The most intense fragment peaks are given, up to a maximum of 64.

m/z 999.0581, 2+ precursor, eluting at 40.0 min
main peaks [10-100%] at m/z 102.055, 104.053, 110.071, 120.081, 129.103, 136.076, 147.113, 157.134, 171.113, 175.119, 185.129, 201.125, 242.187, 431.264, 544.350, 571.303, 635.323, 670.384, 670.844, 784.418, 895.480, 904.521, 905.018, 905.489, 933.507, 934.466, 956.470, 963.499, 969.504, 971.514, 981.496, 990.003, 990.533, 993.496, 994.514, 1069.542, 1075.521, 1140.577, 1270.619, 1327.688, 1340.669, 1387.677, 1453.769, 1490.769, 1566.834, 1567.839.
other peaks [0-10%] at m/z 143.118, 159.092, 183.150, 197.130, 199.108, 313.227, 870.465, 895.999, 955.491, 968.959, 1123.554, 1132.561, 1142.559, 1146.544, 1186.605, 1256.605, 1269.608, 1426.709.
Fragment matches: 431.26: y4; 544.35: y5; 313.23: b3; 571.30: b5; 670.38: b6; 784.42: b7; 956.47: b9; 1069.54: b10; 1140.58: b11; 1269.61: b12; 635.32: b12++; 1340.67: b13; 670.84: b13++; 1453.77: b14; 1566.83: b15; 904.52: b17++; 1123.55: b11-NH3; 896.00: b17-NH3++; 990.53: precursor-NH3++; 102.06: imm(E); 905.02: b17++ 13C; 1270.62: b12 13C; 1567.84: b15 13C
Leading candidate: KALEEVNGDLAEAILKLGN, probability 99%
Theoretical neutral mass: 1996.0841 Da
Cleavages seen: 12 of 18
Protein match: Nascent polypeptide-associated complex protein (nac, Q6M0I0)
Position in protein: 108-126
Protein's organism: Methanococcus maripaludis
Precursor neutral mass: 1996.102 Da

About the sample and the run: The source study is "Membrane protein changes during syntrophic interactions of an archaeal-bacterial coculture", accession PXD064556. The study covers Nitratidesulfovibrio vulgaris str. Hildenborough and Methanococcus maripaludis S2. Recorded for this sample: material: whole cells; medium: CCMA medium, anaerobic, 37 °C; time: stationary phase. Enzyme: trypsin. The spectra come from Orbitrap Exploris 480, and fragmentation was by HCD.